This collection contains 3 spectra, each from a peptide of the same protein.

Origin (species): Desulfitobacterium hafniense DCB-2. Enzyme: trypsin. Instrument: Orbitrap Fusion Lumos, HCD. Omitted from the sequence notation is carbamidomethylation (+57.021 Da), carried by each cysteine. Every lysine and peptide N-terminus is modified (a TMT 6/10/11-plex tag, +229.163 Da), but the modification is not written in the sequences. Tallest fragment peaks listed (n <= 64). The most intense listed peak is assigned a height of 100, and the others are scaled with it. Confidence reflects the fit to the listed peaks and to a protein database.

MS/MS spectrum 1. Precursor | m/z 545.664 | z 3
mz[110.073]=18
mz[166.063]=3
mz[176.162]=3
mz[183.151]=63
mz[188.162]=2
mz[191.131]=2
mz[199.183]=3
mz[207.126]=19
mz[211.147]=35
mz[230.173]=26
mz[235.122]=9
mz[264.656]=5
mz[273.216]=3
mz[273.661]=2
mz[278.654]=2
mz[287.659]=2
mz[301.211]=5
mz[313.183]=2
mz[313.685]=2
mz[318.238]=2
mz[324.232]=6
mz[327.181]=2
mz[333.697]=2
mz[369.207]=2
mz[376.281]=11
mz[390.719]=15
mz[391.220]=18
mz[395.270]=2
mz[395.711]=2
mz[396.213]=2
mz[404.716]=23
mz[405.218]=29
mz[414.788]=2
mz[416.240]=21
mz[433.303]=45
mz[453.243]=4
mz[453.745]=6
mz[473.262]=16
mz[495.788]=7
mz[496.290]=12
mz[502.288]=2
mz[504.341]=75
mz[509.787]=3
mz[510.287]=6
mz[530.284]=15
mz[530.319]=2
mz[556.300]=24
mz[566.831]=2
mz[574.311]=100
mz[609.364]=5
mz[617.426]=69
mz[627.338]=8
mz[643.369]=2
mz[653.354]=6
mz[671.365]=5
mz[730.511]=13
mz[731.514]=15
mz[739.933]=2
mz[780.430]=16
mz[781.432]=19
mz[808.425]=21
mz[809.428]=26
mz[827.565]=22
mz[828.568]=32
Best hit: ADGTPHPIIAGK
Reliability: 99%
Fragment annotation: 376.28 -> y1, 433.30 -> y2, 504.34 -> y3, 617.43 -> y4, 730.51 -> y5, 827.57 -> y6, 301.21 -> b1, 416.24 -> b2, 473.26 -> b3, 574.31 -> b4, 671.37 -> b5, 808.43 -> b6, 404.72 -> b6^2+, 453.24 -> b7^2+, 509.79 -> b8^2+, 556.30 -> b4-H2O, 653.35 -> b5-H2O, 395.71 -> b6-H2O^2+, 273.22 -> a1, 643.37 -> a5, 780.43 -> a6, 183.15 -> internal PI-CO, 207.13 -> internal PH-CO, 211.15 -> internal PI, 235.12 -> internal PH, 324.23 -> internal PII, 395.27 -> internal PIIA, 110.07 -> H immonium, 230.17 -> tag ion

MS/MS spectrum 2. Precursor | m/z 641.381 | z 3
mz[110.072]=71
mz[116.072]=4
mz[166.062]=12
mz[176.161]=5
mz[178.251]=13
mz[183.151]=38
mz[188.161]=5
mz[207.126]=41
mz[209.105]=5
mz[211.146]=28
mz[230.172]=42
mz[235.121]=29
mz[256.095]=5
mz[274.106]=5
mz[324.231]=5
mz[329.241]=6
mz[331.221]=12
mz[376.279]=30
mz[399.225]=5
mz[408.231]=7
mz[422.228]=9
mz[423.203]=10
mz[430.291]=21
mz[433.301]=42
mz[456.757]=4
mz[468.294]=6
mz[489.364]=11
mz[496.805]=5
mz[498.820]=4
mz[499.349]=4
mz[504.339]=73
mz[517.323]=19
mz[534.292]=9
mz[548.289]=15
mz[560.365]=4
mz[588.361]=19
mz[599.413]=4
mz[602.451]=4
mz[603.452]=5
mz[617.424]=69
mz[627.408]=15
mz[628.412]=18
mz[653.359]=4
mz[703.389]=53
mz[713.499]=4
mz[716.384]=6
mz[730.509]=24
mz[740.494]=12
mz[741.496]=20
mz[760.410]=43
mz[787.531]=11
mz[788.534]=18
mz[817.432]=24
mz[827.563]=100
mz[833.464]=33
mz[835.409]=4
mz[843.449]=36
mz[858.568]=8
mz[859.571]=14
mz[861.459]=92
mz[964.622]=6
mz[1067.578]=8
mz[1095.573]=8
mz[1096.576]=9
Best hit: TVSADGTPHPIIAGK
Reliability: 99%
Fragment annotation: 376.28 -> y1, 433.30 -> y2, 504.34 -> y3, 617.42 -> y4, 730.51 -> y5, 827.56 -> y6, 964.62 -> y7, 331.22 -> b1, 430.29 -> b2, 517.32 -> b3, 588.36 -> b4, 703.39 -> b5, 760.41 -> b6, 861.46 -> b7, 1095.57 -> b9, 548.29 -> b9^2+, 653.36 -> b11^2+, 599.41 -> y4-H2O, 843.45 -> b7-H2O, 560.37 -> a4, 833.46 -> a7, 1067.58 -> a9, 183.15 -> internal PI-CO, 207.13 -> internal PH-CO, 211.15 -> internal PI, 235.12 -> internal PH, 256.10 -> internal SAD-H2O, 274.11 -> internal SAD, 324.23 -> internal PII, 110.07 -> H immonium, 230.17 -> tag ion, 1096.58 -> b9 isotope

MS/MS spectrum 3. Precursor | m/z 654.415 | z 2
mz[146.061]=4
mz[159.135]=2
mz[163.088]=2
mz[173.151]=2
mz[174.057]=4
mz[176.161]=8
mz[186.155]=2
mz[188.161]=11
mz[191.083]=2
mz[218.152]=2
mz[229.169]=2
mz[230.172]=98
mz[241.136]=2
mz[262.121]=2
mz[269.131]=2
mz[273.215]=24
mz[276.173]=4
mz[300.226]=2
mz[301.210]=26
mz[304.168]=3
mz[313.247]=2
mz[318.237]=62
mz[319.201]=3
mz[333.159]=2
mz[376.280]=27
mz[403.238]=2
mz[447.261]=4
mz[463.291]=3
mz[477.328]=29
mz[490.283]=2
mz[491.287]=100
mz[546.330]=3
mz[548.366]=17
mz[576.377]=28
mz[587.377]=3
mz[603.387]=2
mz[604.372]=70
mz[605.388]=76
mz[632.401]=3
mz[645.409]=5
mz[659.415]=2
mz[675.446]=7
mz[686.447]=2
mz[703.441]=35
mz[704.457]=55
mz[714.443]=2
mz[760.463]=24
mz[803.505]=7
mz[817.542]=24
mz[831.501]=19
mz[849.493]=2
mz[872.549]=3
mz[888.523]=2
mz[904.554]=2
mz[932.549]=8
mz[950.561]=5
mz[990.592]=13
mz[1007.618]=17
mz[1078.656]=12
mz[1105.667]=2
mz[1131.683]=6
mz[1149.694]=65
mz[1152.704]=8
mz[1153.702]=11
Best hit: AW(kyn)LVGATK
Reliability: 90%
Fragment annotation: 376.28 -> y1, 477.33 -> y2, 548.37 -> y3, 605.39 -> y4, 704.46 -> y5, 817.54 -> y6, 1007.62 -> y7, 301.21 -> b1, 491.29 -> b2, 604.37 -> b3, 703.44 -> b4, 760.46 -> b5, 831.50 -> b6, 932.55 -> b7, 587.38 -> y4-H2O, 686.45 -> y5-H2O, 990.59 -> y7-NH3, 273.22 -> a1, 463.29 -> a2, 576.38 -> a3, 675.45 -> a4, 803.51 -> a6, 904.55 -> a7, 645.41 -> precursor-H2O^2+, 276.17 -> internal W(kyn)L-CO, 304.17 -> internal W(kyn)L, 403.24 -> internal W(kyn)LV, 230.17 -> tag ion

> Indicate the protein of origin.
Pyridoxamine 5'-phosphate oxidase-related FMN-binding (Dhaf_0013, B8FXX7).

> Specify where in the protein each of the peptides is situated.
TVSADGTPHPIIAGK (21-35), ADGTPHPIIAGK (24-35), AWLVGATK (63-70).

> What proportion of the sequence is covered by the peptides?
The coverage comes to 23 of 101 residues, or 23%.